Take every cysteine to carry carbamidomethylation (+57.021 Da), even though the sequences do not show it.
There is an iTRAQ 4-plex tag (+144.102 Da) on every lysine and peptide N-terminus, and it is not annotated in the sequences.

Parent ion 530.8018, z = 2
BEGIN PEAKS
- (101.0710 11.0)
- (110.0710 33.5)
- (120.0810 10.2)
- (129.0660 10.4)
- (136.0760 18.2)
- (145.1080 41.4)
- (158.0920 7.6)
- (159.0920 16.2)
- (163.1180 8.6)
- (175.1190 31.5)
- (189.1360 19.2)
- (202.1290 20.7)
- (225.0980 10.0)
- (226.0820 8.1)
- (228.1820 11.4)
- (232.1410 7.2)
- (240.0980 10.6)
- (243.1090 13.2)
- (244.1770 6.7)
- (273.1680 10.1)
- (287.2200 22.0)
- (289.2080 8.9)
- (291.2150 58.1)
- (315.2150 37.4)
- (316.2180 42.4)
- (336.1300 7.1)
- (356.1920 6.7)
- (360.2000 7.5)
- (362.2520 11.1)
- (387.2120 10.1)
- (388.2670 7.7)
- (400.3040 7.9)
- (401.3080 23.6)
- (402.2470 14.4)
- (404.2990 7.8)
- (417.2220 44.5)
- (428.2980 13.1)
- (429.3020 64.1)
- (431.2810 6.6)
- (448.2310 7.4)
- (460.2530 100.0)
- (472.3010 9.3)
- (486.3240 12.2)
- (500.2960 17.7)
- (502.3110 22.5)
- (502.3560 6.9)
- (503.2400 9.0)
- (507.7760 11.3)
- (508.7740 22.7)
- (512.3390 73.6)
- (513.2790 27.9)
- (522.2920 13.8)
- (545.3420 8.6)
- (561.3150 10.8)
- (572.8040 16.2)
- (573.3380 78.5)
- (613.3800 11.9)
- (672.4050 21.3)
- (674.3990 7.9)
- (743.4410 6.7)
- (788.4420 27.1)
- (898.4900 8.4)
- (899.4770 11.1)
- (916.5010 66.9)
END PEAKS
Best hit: QNLLWSR
Chance of being right: 0.90
Modifications: only the fixed ones; Chemical formula: C45[13C]3H77N14[15N]O12; Precursor error: -5.3 ppm; Explained intensity: 18%; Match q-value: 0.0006; From protein: Spermatogenesis associated 31 subfamily D, member 1D (Spata31d1d, E9Q5W2); Residues: 1199-1205; Species: Mus musculus; Residues the ladder does not order: W5-S6
Peaks accounted for:
BEGIN PEAKS
- (101.0710 11.0) [imm Q]
- (110.0710 33.5) [unknown]
- (120.0810 10.2) [unknown]
- (129.0660 10.4) [unknown]
- (136.0760 18.2) [unknown]
- (145.1080 41.4) [whole tag]
- (158.0920 7.6) [y1-NH3]
- (159.0920 16.2) [imm W]
- (163.1180 8.6) [unknown]
- (175.1190 31.5) [y1]
- (189.1360 19.2) [unknown]
- (202.1290 20.7) [unknown]
- (225.0980 10.0) [unknown]
- (226.0820 8.1) [unknown]
- (228.1820 11.4) [unknown]
- (232.1410 7.2) [unknown]
- (240.0980 10.6) [unknown]
- (243.1090 13.2) [unknown]
- (244.1770 6.7) [unknown]
- (273.1680 10.1) [b1]
- (287.2200 22.0) [unknown]
- (289.2080 8.9) [unknown]
- (291.2150 58.1) [unknown]
- (315.2150 37.4) [unknown]
- (316.2180 42.4) [unknown]
- (336.1300 7.1) [unknown]
- (356.1920 6.7) [unknown]
- (360.2000 7.5) [unknown]
- (362.2520 11.1) [unknown]
- (387.2120 10.1) [b2]
- (388.2670 7.7) [unknown]
- (400.3040 7.9) [unknown]
- (401.3080 23.6) [unknown]
- (402.2470 14.4) [unknown]
- (404.2990 7.8) [unknown]
- (417.2220 44.5) [unknown]
- (428.2980 13.1) [unknown]
- (429.3020 64.1) [unknown]
- (431.2810 6.6) [unknown]
- (448.2310 7.4) [y3]
- (460.2530 100.0) [unknown]
- (472.3010 9.3) [a3]
- (486.3240 12.2) [unknown]
- (500.2960 17.7) [b3]
- (502.3110 22.5) [unknown]
- (502.3560 6.9) [unknown]
- (503.2400 9.0) [unknown]
- (507.7760 11.3) [unknown]
- (508.7740 22.7) [unknown]
- (512.3390 73.6) [unknown]
- (513.2790 27.9) [unknown]
- (522.2920 13.8) [parent-NH3^2+]
- (545.3420 8.6) [unknown]
- (561.3150 10.8) [y4]
- (572.8040 16.2) [unknown]
- (573.3380 78.5) [unknown]
- (613.3800 11.9) [b4]
- (672.4050 21.3) [unknown]
- (674.3990 7.9) [y5]
- (743.4410 6.7) [unknown]
- (788.4420 27.1) [y6]
- (898.4900 8.4) [unknown]
- (899.4770 11.1) [unknown]
- (916.5010 66.9) [unknown]
END PEAKS

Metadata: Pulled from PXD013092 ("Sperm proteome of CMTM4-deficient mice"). Organism(s): Mus musculus. Recorded for this sample: material: sperm; itraq mix: Cmtm4 knockout and wild type. Digestion: trypsin. MS/MS acquired on Q Exactive.